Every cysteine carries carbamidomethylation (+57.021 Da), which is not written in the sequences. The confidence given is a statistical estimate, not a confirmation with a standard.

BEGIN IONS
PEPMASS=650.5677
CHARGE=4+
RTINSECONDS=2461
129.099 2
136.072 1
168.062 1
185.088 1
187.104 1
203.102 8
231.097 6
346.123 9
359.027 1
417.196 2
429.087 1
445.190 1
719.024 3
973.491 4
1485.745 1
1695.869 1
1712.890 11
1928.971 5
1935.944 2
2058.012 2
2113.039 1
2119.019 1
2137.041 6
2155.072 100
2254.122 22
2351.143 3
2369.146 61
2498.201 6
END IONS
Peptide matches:
1. TEDVPETDARVVGGAEARRNSWPS (prob. 90%)
Calculated monoisotopic mass: 2598.2423 Da
Error: -0.2 ppm
Bonds covered: 10 of 23
Source protein: Chymotrypsin-like elastase family member 1 (Cela1, Q91X79)
Organism: Mus musculus
Stretches of unproven order: T7-D8, A9-R10, V11-E16, A17-W22, P23-S24
Assignments:
- y_20, 2155.072
- y_22, 2369.146
- y_21, 2254.122
- y_16, 1712.890
- b_3, 346.123
- y_2, 203.102
- y_23, 2498.201
- y_20-H2O, 2137.041
- b_2, 231.097
- y_18, 1928.971
- y_8, 973.491
- y_20^3, 719.024
- y_22-H2O, 2351.143
- y_19, 2058.012
- a_4, 417.196
- b_4, 445.190
- y_16-NH3, 1695.869
- y_14, 1485.745

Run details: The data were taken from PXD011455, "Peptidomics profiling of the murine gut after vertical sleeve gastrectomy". Taxonomy: Mus musculus. Sample conditions: extract: 80% acetonitrile supernatant, HLB solid phase extraction, reduced and alkylated peptides. The samples were not digested with a protease. Acquired on Q Exactive.